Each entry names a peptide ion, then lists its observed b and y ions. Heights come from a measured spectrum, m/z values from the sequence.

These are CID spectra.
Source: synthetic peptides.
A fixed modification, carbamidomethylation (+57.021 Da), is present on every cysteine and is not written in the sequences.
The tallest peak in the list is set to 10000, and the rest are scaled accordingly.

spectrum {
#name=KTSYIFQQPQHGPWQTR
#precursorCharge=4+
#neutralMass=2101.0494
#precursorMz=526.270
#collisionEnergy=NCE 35
# Mass height Annotation
159.095 28 b3++
175.119 198 y1+
230.150 114 b2+
276.167 805 y2+
294.484 32 y7+++
297.168 177 b5++
317.182 105 b3+
337.170 62 y8+++
344.182 55 y5++
369.521 2056 y9+++
370.703 1022 b6++
404.225 632 y3+
412.207 537 y10+++
434.732 1766 b7++
441.222 458 y7++
454.894 2303 y11+++
472.574 145 b12+++
480.245 1257 b4+
498.761 4802 b8++
503.916 3416 y12+++
504.925 1116 b13+++
505.252 1116 y8++
547.287 71 b9++
553.778 10000 y9++
566.951 98 b14+++
590.305 165 y4+
593.329 4517 b5+
595.966 353 y14+++
609.637 3062 b15+++
611.317 175 b10++
617.807 4121 y10++
643.320 75 b16+++
658.659 406 y16+++
679.846 191 b11++
681.837 4756 y11++
687.357 282 y5+
708.357 159 b12++
740.398 1371 b6+
744.379 168 y6+
755.371 1700 y12++
849.923 60 b14++
868.456 592 b7+
881.438 107 y7+
936.961 21 y15++
996.515 199 b8+
1093.568 5 b9+
1106.549 3 y9+
}

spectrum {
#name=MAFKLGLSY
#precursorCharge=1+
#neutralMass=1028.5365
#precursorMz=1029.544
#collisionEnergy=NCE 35
# Mass height Annotation
350.153 687 b3+
382.197 20 y3+
439.219 24 y4+
478.248 1354 b4+
552.303 302 y5+
591.332 3384 b5+
648.354 1747 b6+
680.398 1550 y6+
761.438 10000 b7+
827.466 1646 y7+
848.470 7495 b8+
898.503 181 y8+
}

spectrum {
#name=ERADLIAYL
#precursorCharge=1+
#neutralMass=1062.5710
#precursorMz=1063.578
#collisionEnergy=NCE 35
# Mass height Annotation
295.165 7 y2+
357.188 341 b3+
366.202 104 y3+
472.215 9004 b4+
479.286 101 y4+
585.299 2061 b5+
592.370 64 y5+
698.383 1711 b6+
707.397 128 y6+
769.420 3333 b7+
778.435 58 y7+
932.484 7148 b8+
934.536 10000 y8+
}

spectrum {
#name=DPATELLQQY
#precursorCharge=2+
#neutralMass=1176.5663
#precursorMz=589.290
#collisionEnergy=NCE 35
# Mass height Annotation
182.081 3588 y1+
213.087 442 b2+
284.124 427 b3+
310.140 4283 y2+
385.172 616 b4+
438.198 3775 y3+
514.214 2094 b5+
551.282 2415 y4+
627.298 2702 b6+
664.366 1984 y5+
740.383 7100 b7+
793.409 1722 y6+
868.441 6223 b8+
894.457 411 y7+
965.494 103 y8+
996.500 10000 b9+
}

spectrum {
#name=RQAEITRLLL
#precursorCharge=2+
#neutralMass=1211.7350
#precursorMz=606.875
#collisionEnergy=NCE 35
# Mass height Annotation
245.186 223 y2+
285.167 163 b2+
308.213 19 y5++
350.193 243 b6++
356.204 230 b3+
358.270 35 y3+
428.243 3252 b7++
429.276 44 y7++
484.785 3438 b8++
485.247 3438 b4+
514.371 212 y4+
528.824 138 y9++
541.327 2457 b9++
598.331 10000 b5+
615.419 387 y5+
699.378 475 b6+
728.503 1792 y6+
855.480 29 b7+
857.545 391 y7+
928.583 1217 y8+
968.564 42 b8+
1056.641 1613 y9+
1081.648 21 b9+
}

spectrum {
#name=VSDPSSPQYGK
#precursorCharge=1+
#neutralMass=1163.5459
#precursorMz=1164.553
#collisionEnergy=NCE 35
# Mass height Annotation
367.198 222 y3+
399.187 11 b4+
486.219 9 b5+
495.256 50 y4+
573.251 114 b6+
592.309 2301 y5+
670.304 19 b7+
679.341 529 y6+
766.373 121 y7+
798.363 194 b8+
863.426 10000 y8+
961.426 673 b9+
978.453 451 y9+
1018.448 191 b10+
1065.485 108 y10+
}

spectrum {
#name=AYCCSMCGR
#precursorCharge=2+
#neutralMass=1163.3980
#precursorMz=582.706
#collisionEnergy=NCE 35
# Mass height Annotation
175.119 45 y1+
232.140 453 y2+
235.108 479 b2+
262.109 15 y4++
385.641 15 y6++
392.171 1227 y3+
395.138 1290 b3+
465.656 10000 y7++
523.212 893 y4+
547.188 969 y8++
555.169 484 b4+
610.244 1498 y5+
642.201 271 b5+
770.274 3306 y6+
773.242 444 b6+
930.305 2893 y7+
933.272 421 b7+
990.294 151 b8+
}

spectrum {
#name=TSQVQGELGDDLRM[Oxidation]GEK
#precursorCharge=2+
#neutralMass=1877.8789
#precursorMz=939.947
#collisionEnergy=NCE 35
# Mass height Annotation
276.155 58 y2+
317.146 465 b3+
333.177 243 y3+
416.214 1346 b4+
480.212 811 y4+
490.229 214 y8++
544.273 671 b5+
575.282 172 y10++
601.294 488 b6+
636.313 995 y5+
668.314 1332 y12++
730.337 2467 b7+
732.343 1247 y13++
749.397 10000 y6+
773.862 584 b14++
781.878 3452 y14++
802.373 136 b15++
843.421 3037 b8+
864.424 7363 y7+
866.894 1517 b16++
889.423 757 y16++
900.442 1934 b9+
979.451 1355 y8+
1015.469 3018 b10+
1036.473 5161 y9+
1130.496 3269 b11+
1149.557 3914 y10+
1243.580 374 b12+
1278.599 1113 y11+
1335.621 5132 y12+
1399.681 2507 b13+
1463.679 1093 y13+
1546.717 591 b14+
1562.748 392 y14+
1603.738 240 b15+
1732.781 712 b16+
}

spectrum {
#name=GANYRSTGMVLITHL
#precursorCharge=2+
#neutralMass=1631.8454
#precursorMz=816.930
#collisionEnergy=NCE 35
# Mass height Annotation
243.109 78 b3+
269.161 2330 y2+
370.208 4050 y3+
375.680 96 b7++
404.191 229 b8++
406.172 487 b4+
442.257 336 y8++
469.711 186 b9++
483.293 1500 y4+
519.245 787 b10++
536.297 157 y10++
562.273 783 b5+
575.787 1102 b11++
596.377 1691 y5+
614.348 511 y11++
632.329 1194 b12++
649.305 872 b6+
682.853 1198 b13++
695.445 1923 y6+
695.879 1322 y12++
750.353 1732 b7+
751.383 8379 b14++
752.901 2494 y13++
826.486 213 y7+
883.507 549 y8+
938.415 1653 b9+
984.555 312 y9+
1037.483 3618 b10+
1071.587 677 y10+
1150.567 4995 b11+
1227.688 290 y11+
1263.651 10000 b12+
1364.699 6812 b13+
1390.751 471 y12+
1501.758 67 b14+
1504.794 21 y13+
}

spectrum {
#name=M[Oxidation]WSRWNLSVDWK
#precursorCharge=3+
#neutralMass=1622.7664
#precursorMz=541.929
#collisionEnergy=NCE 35
# Mass height Annotation
167.100 29 y2++
274.147 410 y4++
289.131 348 b4++
317.663 413 y5++
333.192 8257 y2+
334.122 2737 b2+
374.205 251 y6++
382.171 369 b5++
421.154 443 b3+
431.227 336 y7++
439.192 2439 b6++
448.219 713 y3+
495.734 3525 b7++
524.267 3137 y8++
547.287 754 y4+
577.255 460 b4+
588.785 328 b9++
602.317 793 y9++
634.320 4670 y5+
645.833 10000 y10++
646.298 10000 b10++
738.873 1989 y11++
739.338 1989 b11++
747.404 1234 y6+
763.334 470 b5+
861.446 238 y7+
877.377 746 b6+
990.461 798 b7+
1047.526 74 y8+
1077.493 60 b8+
1176.562 5 b9+
1203.627 5 y9+
1291.589 25 b10+
}

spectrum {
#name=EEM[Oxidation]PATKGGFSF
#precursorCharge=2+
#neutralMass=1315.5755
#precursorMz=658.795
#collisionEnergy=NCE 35
# Mass height Annotation
253.118 2170 y2+
259.092 337 b2+
372.190 59 y7++
400.187 327 y3+
402.184 163 b7++
406.128 1794 b3+
456.235 1327 y9++
457.208 241 y4+
459.205 591 b9++
503.181 320 b4+
514.230 1185 y5+
529.752 4033 y10++
574.218 396 b5+
576.255 5654 b11++
594.274 570 y11++
642.325 6655 y6+
675.265 770 b6+
743.372 2842 y7+
803.360 306 b7+
814.409 239 y8+
860.382 44 b8+
911.462 10000 y9+
917.403 312 b9+
1058.498 518 y10+
1064.472 859 b10+
1151.504 261 b11+
1187.540 140 y11+
}

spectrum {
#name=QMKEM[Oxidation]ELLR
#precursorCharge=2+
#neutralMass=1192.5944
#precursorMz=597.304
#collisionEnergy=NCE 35
# Mass height Annotation
175.119 415 y1+
259.126 306 b4++
260.106 3835 b2+
288.203 571 y2+
332.643 360 b5++
339.186 376 y5++
388.201 490 b3+
397.165 549 b6++
401.287 684 y3+
403.707 579 y6++
453.707 10000 b7++
510.249 1226 b8++
517.244 6499 b4+
530.330 1312 y4+
533.275 3477 y8++
664.279 366 b5+
677.365 148 y5+
793.322 477 b6+
806.408 1943 y6+
906.406 447 b7+
934.503 3342 y7+
1019.490 901 b8+
1065.543 1238 y8+
}

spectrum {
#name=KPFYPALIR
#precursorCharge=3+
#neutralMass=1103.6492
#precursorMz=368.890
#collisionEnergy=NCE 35
# Mass height Annotation
144.605 58 y2++
175.119 282 y1+
187.115 18 b3++
201.147 1312 y3++
226.155 522 b2+
268.647 88 b4++
285.192 5083 y5++
288.203 3921 y2+
317.173 7617 b5++
352.692 5688 b6++
373.223 210 b3+
401.287 10000 y3+
409.234 2168 b7++
440.258 320 y7++
465.776 101 b8++
472.324 2152 y4+
488.784 215 y8++
536.287 4050 b4+
569.377 854 y5+
633.340 21 b5+
704.377 1803 b6+
732.440 6 y6+
817.461 104 b7+
}

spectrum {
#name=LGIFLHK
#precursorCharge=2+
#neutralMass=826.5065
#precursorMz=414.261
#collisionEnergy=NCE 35
# Mass height Annotation
147.113 1052 y1+
171.113 1665 b2+
284.172 2485 y2+
284.197 2485 b3+
329.208 5703 y5++
341.208 52 b6++
357.719 4988 y6++
397.256 2362 y3+
431.265 539 b4+
544.324 10000 y4+
544.349 10000 b5+
657.408 4526 y5+
681.408 3389 b6+
714.430 6650 y6+
}